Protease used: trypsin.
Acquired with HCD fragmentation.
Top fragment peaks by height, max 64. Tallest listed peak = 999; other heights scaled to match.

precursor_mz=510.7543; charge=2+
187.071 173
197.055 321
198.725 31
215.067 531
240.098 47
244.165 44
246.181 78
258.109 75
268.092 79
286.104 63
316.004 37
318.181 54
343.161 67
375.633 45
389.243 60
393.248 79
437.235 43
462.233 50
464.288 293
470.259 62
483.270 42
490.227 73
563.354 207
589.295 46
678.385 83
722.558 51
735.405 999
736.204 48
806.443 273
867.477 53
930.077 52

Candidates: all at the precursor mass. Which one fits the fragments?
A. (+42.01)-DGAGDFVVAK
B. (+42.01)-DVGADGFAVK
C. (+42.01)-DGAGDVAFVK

The answer is C, (+42.01)-DGAGDVAFVK.

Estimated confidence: secure, 99%
Assignments:
187.071 → a2+
197.055 → b2-H2O+
215.067 → b2+
246.181 → y2+
258.109 → a3+
268.092 → b3-H2O+
286.104 → b3+
318.181 → int(VAF)
343.161 → int(AGDV)
393.248 → y3+
464.288 → y4+
563.354 → y5+
678.385 → y6+
735.405 → y7+
806.443 → y8+